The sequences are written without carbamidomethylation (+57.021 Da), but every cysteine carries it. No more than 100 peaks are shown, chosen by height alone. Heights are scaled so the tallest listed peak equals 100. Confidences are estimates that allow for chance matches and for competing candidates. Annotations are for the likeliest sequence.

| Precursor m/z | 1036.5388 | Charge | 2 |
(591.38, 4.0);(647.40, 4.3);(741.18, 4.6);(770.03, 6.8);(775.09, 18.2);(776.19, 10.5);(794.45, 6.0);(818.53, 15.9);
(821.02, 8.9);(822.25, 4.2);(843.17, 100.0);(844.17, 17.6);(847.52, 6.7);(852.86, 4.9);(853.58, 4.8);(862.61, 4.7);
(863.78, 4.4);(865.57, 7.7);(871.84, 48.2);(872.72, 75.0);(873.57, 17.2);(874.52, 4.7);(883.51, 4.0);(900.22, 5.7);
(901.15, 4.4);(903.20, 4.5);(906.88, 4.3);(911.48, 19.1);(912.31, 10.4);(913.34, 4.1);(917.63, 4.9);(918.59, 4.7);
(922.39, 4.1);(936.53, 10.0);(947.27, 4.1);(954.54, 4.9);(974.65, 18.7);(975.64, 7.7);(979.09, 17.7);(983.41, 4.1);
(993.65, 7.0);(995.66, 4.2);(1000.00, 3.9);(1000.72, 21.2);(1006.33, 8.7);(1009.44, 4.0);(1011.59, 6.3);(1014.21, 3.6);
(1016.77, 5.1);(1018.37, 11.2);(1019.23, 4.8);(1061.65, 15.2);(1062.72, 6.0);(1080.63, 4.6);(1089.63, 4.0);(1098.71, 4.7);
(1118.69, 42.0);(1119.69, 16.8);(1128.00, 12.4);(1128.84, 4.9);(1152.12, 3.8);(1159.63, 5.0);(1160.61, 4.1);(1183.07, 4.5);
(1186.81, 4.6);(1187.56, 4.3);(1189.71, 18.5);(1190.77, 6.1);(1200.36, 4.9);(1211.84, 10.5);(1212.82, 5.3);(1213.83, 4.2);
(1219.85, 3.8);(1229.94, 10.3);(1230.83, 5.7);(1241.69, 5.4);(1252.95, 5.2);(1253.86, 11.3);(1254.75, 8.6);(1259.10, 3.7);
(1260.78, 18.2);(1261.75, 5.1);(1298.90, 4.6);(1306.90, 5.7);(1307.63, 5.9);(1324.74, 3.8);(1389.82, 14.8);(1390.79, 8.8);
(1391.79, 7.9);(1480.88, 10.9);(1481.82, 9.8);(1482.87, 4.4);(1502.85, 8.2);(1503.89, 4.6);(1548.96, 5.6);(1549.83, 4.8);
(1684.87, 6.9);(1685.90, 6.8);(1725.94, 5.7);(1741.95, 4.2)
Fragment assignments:
y8	818.53
y9	917.63
y10	974.65
y11	1061.65
y12	1118.69
y13	1189.71
y14	1260.78
y15	1389.82
y16	1502.85
y19	1741.95
y19 2+	871.84
b10	883.51
b11	954.54
b12	1011.59
b13	1098.71
b15	1254.75
b20	1725.94
b9-H2O	794.45
b10-H2O	865.57
b11-H2O	936.53
b12-H2O	993.65
b13-H2O	1080.63
y10 13C	975.64
y11 13C	1062.72
y12 13C	1119.69
y13 13C	1190.77
y14 13C	1261.75
y15 13C	1390.79
y16 13C	1503.89
Proposed sequence: AASTPAALEAAGSGVTAEAVLSK (prob. 0.99)
PTMs: none | Calculated monoisotopic mass: 2071.0797 Da | Precursor mass error: -8.0 ppm | Matched intensity: 34% | Bond coverage: 11 of 22 | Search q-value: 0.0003 | Taxon: Chlamydomonas reinhardtii | Observed mass: 2071.063 Da | Order taken from the database: A1-T4, P5-A7, T16-V20, L21-K23

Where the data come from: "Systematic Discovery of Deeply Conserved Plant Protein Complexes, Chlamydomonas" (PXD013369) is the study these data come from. The sample originates from Chlamydomonas reinhardtii. The peptides result from digestion with trypsin. Expect fragment mass errors of up to 0.5 m/z.